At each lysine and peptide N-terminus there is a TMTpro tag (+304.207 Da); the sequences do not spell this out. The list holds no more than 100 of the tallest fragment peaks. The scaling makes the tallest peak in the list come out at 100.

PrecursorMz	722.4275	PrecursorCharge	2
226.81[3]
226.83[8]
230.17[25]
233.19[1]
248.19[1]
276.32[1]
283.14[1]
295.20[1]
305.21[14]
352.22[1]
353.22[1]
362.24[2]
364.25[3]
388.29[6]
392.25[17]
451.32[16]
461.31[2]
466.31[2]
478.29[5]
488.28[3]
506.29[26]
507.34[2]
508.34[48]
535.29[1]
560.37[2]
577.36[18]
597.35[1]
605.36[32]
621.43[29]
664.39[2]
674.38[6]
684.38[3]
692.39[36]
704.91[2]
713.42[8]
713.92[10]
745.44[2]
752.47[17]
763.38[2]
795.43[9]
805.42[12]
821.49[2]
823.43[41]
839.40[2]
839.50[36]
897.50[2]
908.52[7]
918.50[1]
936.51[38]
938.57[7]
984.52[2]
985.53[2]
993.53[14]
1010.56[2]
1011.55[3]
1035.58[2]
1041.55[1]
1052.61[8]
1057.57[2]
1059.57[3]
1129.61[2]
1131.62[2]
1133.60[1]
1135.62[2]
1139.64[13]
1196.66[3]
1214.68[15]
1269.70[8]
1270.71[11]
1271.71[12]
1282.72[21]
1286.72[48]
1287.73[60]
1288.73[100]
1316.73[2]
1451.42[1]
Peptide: SNVSMLGK (very high)
Theoretical neutral mass: 1442.8412 Da
Mass error: -0.5 ppm
Intensity explained: 54%
Bonds covered: 7 of 7
Observed mass: 1442.840 Da
Residues the ladder does not order: none
Ions assigned: y2 508.34, b5 823.43, b6 936.51, y5 839.50, b4 692.39, b3 605.36, y3 621.43, b2 506.29, a3 577.36, y4 752.47, b1 392.25, y1 451.32, cleaved tag 305.21, b7 993.53, b5-18 805.42, precursor-17^2 713.92, a5 795.43, y7 1052.61, precursor-18^2 713.42, y6 938.57, a6 908.52, b4-18 674.38, a2 478.29, a1 364.25, b2-18 488.28, a4 664.39, y5-18 821.49, y7-17 1035.58, b6-18 918.50

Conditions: Protease: trypsin. Instrument | Orbitrap Fusion Lumos.